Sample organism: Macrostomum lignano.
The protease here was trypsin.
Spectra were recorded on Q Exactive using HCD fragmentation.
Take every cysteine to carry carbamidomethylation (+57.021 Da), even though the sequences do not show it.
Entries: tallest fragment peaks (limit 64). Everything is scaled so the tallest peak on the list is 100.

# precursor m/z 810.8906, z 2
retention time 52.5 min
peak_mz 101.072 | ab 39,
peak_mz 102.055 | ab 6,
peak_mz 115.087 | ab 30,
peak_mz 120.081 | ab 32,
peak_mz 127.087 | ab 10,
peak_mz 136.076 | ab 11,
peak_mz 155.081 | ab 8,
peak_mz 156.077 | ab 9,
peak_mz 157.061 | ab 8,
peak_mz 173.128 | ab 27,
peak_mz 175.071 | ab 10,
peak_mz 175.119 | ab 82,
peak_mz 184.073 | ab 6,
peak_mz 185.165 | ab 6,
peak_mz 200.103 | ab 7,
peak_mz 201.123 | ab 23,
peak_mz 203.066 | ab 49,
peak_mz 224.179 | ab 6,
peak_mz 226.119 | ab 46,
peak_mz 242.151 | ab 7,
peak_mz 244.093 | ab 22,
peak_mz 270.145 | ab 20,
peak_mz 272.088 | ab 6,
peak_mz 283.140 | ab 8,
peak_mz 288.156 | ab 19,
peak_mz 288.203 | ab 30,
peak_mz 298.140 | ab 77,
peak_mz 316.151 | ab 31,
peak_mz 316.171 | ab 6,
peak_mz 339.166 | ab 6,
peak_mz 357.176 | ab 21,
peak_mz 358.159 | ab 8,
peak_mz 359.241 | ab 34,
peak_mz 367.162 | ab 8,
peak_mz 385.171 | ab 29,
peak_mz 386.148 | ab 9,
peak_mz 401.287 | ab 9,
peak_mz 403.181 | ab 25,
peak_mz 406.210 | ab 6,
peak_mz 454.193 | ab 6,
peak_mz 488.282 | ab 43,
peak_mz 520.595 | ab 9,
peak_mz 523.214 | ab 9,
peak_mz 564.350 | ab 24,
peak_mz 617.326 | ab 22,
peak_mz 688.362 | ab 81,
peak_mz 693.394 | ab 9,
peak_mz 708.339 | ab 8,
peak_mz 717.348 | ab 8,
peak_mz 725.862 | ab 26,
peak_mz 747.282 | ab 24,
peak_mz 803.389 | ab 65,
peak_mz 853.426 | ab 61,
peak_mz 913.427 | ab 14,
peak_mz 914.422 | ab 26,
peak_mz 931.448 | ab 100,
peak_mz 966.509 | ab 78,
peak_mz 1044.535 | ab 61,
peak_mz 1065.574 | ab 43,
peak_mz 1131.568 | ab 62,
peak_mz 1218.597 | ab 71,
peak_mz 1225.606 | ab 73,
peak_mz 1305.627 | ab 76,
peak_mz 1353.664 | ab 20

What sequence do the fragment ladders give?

Taking the precursor at m/z 810.8906 with its charge of 2+, we get a neutral mass of 1619.767 Da.

y fragments, read from the C-terminus, starting with one water and one proton (19.018):
y1 175.119: +156.101 = R
y2 288.203: +113.084 = L/I
y3 359.241: +71.038 = A
y4 488.282: +129.041 = E
y5 617.326: +129.044 = E
y6 688.362: +71.036 = A
y7 803.389: +115.027 = D
y8 931.448: +128.059 = Q
y9 1044.535: +113.087 = L/I
y10 1131.568: +87.033 = S
y11 1218.597: +87.029 = S
y12 1305.627: +87.030 = S
What is left from the last y ion to MH+: 315.15 = a stretch that the mass alone does not identify

Starting from a proton (1.007), the b series reads from the N-terminus:
b2 203.066: +202.059 = a gap consistent with A + M, or D + S
b3 316.151: +113.085 = L/I
b4 403.181: +87.030 = S

From these steps alone: {202.059}LSSSLQDAEEALR. Each L may be isoleucine.

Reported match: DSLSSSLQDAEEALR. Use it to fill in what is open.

202.059 = DS (calculated 202.059)
Peptide mass: 1619.764 Da (calculated).

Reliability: almost certain
Peak identities: 175.119 = y1, 288.203 = y2, 359.241 = y3, 488.282 = y4, 617.326 = y5, 688.362 = y6, 803.389 = y7, 931.448 = y8, 1044.535 = y9, 1131.568 = y10, 1218.597 = y11, 1305.627 = y12, 203.066 = b2, 316.151 = b3, 403.181 = b4, 914.422 = y8-NH3, 298.140 = b3-H2O, 385.171 = b4-H2O, 175.071 = a2, 288.156 = a3, 173.128 = internal SL-CO, 201.123 = internal SL, 242.151 = internal LQ, 244.093 = internal QD, 357.176 = internal LQD, 101.072 = imm Q, 102.055 = imm E
Likely interfering peptide: IGPQCVLCEYIIR (2+), giving 401.287 = y3, 564.350 = y4, 693.394 = y5, 853.426 = y6, 966.509 = y7, 1065.574 = y8, 1225.606 = y9, 1353.664 = y10